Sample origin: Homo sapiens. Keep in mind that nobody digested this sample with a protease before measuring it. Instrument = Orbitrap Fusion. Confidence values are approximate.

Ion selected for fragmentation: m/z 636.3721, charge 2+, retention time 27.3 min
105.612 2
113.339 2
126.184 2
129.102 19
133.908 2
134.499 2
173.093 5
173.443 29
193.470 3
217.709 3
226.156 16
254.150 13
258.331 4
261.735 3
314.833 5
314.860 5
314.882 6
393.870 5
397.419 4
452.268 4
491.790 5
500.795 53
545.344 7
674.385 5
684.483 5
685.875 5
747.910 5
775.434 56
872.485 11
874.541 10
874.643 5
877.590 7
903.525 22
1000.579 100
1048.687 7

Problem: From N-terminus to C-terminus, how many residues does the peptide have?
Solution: 11 residues.

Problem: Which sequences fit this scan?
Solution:
1. ATVPKTEIREK: 0.99

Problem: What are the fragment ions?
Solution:
545.344: y(4)
674.385: y(5)
775.434: y(6)
903.525: y(7)
452.268: y(7) 2+
1000.579: y(8)
500.795: y(8) 2+
173.093: b(2)
129.102: y(1)-H2O
491.790: y(8)-H2O 2+
254.150: b(3)-H2O
226.156: internal PK